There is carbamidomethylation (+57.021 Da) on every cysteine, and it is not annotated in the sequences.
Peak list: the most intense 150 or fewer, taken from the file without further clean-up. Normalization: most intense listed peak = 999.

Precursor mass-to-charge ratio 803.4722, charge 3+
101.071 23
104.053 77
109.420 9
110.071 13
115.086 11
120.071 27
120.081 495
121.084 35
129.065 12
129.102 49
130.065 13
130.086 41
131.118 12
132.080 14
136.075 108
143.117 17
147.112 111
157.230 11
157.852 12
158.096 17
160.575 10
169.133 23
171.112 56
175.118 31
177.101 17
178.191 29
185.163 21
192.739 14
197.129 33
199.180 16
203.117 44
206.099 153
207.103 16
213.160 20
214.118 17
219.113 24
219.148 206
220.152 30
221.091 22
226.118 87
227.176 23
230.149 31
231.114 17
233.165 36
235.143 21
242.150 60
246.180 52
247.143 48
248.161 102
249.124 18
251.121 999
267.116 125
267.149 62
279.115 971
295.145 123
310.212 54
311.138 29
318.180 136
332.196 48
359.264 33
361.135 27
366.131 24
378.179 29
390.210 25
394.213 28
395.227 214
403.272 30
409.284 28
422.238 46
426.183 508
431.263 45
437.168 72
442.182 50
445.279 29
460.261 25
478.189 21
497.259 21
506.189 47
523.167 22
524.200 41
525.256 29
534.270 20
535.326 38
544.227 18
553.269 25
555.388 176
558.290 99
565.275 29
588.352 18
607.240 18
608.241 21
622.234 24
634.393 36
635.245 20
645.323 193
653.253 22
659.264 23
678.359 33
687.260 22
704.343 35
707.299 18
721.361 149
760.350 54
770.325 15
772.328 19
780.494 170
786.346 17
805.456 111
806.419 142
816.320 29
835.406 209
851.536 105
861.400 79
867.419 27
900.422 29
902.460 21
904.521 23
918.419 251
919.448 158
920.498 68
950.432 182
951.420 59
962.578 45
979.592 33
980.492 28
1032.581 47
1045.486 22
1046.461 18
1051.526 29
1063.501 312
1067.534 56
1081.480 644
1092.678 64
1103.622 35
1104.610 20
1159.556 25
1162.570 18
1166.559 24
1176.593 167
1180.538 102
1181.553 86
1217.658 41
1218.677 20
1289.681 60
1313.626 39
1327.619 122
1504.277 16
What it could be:
1. LHQGELQLLAGGVLQAPQPVLVK - highly likely
Monoisotopic mass: 2407.3951 Da | Error: -0.1 ppm | Backbone bonds with an ion: 15 of 22 | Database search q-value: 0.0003 | Residues whose order the peaks leave open: L1-E5, P17-Q18, P19-V20
Peak assignments:
- y1, 147.112
- y2, 246.180
- y3, 359.264
- y5, 555.388
- y7, 780.494
- y8, 851.536
- y9, 979.592
- y10, 1092.678
- b5, 565.275
- b6, 678.359
- b7, 806.419
- b8++, 460.261
- b9, 1032.581
- b10, 1103.622
- b12, 1217.658
- y1-H2O, 129.102
- y1-NH3, 130.086
- y9-NH3, 962.578
- b8-NH3, 902.460
- imm(Q), 101.071
- imm(H), 110.071

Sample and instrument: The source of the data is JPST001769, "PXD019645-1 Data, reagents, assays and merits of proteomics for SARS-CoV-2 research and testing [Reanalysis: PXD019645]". The data also served to build spectral libraries for DIA and PRM assays of SARS-CoV-2 proteins. The proteins were cleaved with trypsin. Which instrument? Orbitrap Fusion Lumos.